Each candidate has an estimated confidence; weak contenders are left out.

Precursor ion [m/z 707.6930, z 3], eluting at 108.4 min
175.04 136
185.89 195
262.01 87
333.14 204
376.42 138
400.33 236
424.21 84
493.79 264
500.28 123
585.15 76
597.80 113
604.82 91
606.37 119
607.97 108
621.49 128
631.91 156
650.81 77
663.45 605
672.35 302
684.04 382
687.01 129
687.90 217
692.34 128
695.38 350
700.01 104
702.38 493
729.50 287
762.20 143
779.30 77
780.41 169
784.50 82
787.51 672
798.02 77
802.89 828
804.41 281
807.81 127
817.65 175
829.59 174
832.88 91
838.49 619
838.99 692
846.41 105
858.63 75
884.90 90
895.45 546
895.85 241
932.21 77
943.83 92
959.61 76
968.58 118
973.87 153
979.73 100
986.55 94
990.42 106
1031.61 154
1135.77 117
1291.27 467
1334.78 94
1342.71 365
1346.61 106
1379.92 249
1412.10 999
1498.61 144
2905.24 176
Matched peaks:
mz,ion
175.04,y1
787.51,y6
858.63,y7
986.55,y8
493.79,y8 2+
607.97,y10 2+
1342.71,y11
672.35,y11 2+
729.50,y12 2+
802.89,y13 2+
838.49,y14 2+
895.45,y15 2+
684.04,y17 3+
185.89,b2
333.14,b3
779.30,b7
1135.77,b10
1334.78,b12
973.87,b17 2+
829.59,y14-H2O 2+
959.61,y16-H2O 2+
500.28,b5-NH3
762.20,b7-NH3
968.58,y16 2+ or y8-H2O
Best match: ANFIAFDQIDKAPEEKER
Match confidence: near certain, 99%
Close rivals: none
Molecular formula: C94H145N25O31
Precursor error: +1.6 ppm
Bond coverage: 12 of 17
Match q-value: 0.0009
Protein match: Elongation factor Tu (tuf1, A0A975B4W2)
Organism: Desulfonema limicola
Residues whose order the peaks leave open: I9-D10, P13-E17

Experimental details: Organism: Desulfonema limicola str. Jadebusen. Sample conditions: strain: Jadebusen; material: cells; extract: whole-cell urea/thiourea lysate, tryptic in-solution digest (shotgun). The digest was prepared with trypsin. MS used: Bruker Daltonics amaZon series. The fragment scans are low resolution (about ±0.5 m/z).